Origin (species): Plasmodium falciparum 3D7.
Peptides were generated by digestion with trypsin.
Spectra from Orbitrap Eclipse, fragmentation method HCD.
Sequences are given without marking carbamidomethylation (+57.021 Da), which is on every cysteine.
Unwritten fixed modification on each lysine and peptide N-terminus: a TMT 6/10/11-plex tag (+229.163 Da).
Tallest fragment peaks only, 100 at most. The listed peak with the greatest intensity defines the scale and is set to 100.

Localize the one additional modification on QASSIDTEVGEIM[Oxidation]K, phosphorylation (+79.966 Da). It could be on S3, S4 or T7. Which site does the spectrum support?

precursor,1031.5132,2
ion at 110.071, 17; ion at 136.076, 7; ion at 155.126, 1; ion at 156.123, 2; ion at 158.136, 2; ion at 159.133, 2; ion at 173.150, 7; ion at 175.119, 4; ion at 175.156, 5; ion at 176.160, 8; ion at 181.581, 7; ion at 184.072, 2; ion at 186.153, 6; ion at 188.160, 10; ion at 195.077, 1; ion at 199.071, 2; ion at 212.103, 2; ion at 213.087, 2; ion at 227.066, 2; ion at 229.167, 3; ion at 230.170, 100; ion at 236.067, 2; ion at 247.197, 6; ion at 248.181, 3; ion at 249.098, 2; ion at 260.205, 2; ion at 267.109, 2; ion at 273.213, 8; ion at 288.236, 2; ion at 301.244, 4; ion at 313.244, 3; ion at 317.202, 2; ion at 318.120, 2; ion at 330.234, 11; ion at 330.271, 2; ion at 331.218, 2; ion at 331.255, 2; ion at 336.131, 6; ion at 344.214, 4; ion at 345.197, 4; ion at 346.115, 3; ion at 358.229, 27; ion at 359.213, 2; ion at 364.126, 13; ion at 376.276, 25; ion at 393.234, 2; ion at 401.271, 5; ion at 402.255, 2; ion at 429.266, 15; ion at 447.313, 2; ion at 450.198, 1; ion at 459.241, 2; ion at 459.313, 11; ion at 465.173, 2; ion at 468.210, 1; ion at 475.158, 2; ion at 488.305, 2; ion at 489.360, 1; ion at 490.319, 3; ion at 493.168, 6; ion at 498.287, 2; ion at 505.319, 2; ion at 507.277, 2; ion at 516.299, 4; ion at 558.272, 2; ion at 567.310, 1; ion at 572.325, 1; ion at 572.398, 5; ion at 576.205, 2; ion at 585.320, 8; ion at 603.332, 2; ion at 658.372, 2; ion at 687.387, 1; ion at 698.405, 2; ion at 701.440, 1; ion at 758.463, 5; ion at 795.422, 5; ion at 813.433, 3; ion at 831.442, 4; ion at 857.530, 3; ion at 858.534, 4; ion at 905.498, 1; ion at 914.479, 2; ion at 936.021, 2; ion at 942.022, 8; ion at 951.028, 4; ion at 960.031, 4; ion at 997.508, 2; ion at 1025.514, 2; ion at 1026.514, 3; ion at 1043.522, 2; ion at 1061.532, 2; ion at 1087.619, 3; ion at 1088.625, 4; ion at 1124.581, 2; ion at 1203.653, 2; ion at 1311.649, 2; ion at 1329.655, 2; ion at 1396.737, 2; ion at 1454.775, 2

site: T7 | peptide: QASSIDT[Phospho]EVGEIM[Oxidation]K. For b4 at 603.332 and b6 at 831.442, T7 gives a match and placement on S4 gives none. b3 at 516.299, b4 at 603.332 and b6 at 831.442 will fit T7 but will not fit S3.

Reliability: 95%
Explained peaks: 230.17 [whole tag], 330.23 [a1], 358.23 [b1], 376.28 [y1], 401.27 [a2], 429.27 [b2], 459.31 [y2-CH4SO], 488.31 [a3], 498.29 [b3-H2O], 516.30 [b3], 567.31 [y8-H3PO4 2+], 572.40 [y3-CH4SO], 585.32 [b4-H2O], 603.33 [b4], 698.41 [b5-H2O], 701.44 [y4-CH4SO], 758.46 [y5-CH4SO], 813.43 [b6-H2O], 831.44 [b6], 857.53 [y6-CH4SO], 858.53 [y6-CH4SO 13C], 914.48 [b7-H3PO4], 1043.52 [b8-H3PO4]